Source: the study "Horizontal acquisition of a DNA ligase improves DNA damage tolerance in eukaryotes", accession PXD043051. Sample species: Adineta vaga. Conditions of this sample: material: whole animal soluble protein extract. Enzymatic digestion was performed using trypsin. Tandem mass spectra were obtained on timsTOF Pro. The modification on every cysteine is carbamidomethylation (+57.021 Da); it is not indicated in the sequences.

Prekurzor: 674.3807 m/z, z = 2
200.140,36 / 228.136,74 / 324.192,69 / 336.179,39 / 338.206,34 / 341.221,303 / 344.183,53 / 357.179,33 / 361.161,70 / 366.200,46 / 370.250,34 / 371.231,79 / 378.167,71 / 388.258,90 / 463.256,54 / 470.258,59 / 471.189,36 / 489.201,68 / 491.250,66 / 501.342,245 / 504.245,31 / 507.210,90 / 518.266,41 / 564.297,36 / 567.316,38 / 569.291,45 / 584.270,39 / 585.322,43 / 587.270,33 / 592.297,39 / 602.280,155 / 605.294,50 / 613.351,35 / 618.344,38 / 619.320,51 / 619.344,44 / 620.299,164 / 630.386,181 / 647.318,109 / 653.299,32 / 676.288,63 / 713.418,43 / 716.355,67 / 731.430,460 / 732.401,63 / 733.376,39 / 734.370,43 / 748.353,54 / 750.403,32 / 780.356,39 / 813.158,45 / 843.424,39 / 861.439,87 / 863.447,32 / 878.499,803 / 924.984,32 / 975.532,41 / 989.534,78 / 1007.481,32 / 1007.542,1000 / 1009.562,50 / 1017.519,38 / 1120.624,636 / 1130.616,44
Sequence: NLIEFTELQIK
Estimated confidence: 0.75
Competing matches: n/a
Measured neutral mass: 1346.747 Da
Annotation:
388.258: y3
501.342: y4
630.386: y5
731.430: y6
878.499: y7
1007.542: y8
1120.624: y9
228.136: b2
341.221: b3
470.258: b4
371.231: y3-NH3
613.351: y5-NH3
713.418: y6-H2O
989.534: y8-H2O
324.192: b3-NH3
200.140: a2
344.183: int TEL
378.167: int EFT
491.250: int IEFT
507.210: int EFTE